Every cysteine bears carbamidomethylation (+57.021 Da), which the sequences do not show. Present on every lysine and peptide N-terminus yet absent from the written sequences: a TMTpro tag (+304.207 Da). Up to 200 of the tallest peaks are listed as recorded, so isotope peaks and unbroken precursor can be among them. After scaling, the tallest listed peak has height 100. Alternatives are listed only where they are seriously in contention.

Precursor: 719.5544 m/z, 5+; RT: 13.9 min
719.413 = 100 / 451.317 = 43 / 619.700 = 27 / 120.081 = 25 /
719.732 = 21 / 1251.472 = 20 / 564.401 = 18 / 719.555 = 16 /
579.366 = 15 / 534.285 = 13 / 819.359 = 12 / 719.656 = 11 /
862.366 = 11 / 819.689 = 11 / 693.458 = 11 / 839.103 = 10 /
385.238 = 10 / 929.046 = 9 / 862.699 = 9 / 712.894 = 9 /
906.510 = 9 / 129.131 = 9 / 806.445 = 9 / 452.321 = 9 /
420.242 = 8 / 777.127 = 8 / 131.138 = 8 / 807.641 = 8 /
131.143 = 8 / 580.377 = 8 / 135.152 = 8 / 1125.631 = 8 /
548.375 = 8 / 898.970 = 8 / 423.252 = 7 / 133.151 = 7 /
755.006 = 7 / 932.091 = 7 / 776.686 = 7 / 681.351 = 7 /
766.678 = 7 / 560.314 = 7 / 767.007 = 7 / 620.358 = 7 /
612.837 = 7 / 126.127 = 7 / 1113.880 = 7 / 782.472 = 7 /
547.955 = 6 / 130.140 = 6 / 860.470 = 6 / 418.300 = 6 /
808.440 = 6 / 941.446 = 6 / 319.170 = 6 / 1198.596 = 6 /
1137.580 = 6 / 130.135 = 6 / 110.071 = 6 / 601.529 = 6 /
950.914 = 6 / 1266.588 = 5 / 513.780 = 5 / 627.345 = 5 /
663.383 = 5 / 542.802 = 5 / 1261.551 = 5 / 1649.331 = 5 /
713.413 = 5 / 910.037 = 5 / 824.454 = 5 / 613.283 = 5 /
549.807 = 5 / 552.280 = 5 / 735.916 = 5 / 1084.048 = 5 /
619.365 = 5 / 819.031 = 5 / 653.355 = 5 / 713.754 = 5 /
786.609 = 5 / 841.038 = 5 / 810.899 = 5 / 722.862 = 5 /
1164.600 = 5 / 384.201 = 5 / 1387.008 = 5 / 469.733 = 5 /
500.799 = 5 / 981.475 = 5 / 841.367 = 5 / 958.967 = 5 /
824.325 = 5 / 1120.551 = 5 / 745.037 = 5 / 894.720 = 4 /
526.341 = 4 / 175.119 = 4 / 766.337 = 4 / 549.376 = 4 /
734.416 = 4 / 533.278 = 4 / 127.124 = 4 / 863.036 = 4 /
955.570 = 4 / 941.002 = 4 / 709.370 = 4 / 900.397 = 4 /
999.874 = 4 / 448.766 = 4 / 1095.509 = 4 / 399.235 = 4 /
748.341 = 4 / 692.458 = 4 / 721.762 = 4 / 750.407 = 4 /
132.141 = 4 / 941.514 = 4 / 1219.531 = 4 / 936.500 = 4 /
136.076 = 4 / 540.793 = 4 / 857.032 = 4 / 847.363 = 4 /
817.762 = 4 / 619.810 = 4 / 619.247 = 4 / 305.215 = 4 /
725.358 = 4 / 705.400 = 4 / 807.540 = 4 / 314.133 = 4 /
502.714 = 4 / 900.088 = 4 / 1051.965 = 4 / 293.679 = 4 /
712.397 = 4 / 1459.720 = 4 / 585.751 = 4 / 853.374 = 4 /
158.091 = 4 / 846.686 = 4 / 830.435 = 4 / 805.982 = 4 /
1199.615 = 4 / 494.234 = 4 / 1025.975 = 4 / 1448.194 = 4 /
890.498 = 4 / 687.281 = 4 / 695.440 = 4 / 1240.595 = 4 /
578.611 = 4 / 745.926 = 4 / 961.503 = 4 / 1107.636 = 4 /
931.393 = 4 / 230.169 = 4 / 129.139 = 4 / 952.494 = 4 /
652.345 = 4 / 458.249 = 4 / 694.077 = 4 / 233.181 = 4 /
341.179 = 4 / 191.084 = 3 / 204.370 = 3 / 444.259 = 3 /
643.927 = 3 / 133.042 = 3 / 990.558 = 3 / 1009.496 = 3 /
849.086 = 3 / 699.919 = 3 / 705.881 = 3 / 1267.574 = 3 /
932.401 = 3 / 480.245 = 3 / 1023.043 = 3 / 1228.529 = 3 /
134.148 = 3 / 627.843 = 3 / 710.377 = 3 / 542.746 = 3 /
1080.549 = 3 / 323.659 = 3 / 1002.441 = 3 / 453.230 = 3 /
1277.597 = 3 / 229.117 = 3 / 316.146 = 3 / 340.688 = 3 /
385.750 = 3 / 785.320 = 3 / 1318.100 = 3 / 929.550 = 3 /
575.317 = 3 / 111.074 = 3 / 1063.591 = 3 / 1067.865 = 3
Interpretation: DNFQETM(+15.99)EAMHIMGFSHEEILSMLK with an M+1 precursor [30%]; alternatively DNFQETMEAM(+15.99)HIMGFSHEEILSMLK with an M+1 precursor [25%]; alternatively DNFQETMEAMHIM(+15.99)GFSHEEILSMLK with an M+1 precursor [25%]
The site of the modification is ambiguous.
Annotated peaks, taking the likeliest candidate: 110.071 [imm H], 120.081 [imm F], 126.127 [reporter], 127.124 [reporter], 129.131 [reporter], 129.139 [reporter], 130.135 [reporter], 130.140 [reporter], 131.138 [reporter], 131.143 [reporter], 132.141 [reporter], 133.151 [reporter], 134.148 [reporter], 135.152 [reporter], 305.215 [tag ion], 420.242 [b1], 451.317 [y1], 452.321 [y1 iso1], 453.230 [internal AMHI], 534.285 [b2], 564.401 [y2], 653.355 [a3], 681.351 [b3], 695.440 [y3], 782.472 [y4], 819.359 [b18(3+)], 819.689 [b18(3+) iso1], 862.366 [b19(3+)], 862.699 [b19(3+) iso1], 863.036 [b19(3+) iso2], 961.503 [y14-17(2+)], 1051.965 [b15(2+)], 1219.531 [b18-18(2+)], 1228.529 [b18(2+)], 1448.194 [y22-17(2+)]

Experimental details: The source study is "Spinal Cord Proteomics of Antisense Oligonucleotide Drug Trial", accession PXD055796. The sample was sourced from Homo sapiens. Recorded for this sample: run type: fraction series; material: spinal cord tissue; extract: high-pH reversed-phase peptide fraction; fraction: 05. Proteolysis: trypsin. Acquisition: HCD on Orbitrap Astral.